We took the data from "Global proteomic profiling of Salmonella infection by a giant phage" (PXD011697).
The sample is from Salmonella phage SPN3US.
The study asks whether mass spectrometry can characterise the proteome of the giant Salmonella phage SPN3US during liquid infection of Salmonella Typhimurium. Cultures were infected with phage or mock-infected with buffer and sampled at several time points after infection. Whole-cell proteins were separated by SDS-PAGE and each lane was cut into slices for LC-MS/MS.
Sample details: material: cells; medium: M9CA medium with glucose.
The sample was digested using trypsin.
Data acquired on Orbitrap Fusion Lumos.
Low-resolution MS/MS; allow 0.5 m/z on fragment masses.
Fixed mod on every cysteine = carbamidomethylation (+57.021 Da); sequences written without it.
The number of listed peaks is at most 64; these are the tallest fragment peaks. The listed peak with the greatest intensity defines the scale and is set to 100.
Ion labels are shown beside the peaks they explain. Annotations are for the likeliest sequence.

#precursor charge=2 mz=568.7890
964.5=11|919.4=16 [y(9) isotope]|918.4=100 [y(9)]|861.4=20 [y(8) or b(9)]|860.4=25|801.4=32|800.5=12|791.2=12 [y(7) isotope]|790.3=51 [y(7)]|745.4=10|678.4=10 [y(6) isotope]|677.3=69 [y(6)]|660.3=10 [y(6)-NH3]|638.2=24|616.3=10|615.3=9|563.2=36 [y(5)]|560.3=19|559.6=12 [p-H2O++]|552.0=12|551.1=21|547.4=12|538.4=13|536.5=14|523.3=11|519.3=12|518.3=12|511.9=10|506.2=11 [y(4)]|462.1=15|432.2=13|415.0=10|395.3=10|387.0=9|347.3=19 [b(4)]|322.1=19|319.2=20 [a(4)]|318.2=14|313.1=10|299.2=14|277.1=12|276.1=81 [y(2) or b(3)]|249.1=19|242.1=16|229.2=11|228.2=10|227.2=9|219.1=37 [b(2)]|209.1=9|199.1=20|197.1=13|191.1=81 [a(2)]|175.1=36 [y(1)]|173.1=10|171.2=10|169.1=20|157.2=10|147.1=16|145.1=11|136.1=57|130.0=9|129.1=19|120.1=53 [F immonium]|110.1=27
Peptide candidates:
- AFGALNGTETR	near certain
Chemical formula: C48H77N15O17; Theoretical neutral mass: 1135.5622 Da; Error: +1.1 ppm; Source protein: Putative helicase (SPN3US_0073, G5DEG6); Protein positions: 138-148; Species: Salmonella phage; Order taken from the database: A1-F2, G3-A4, T8-T10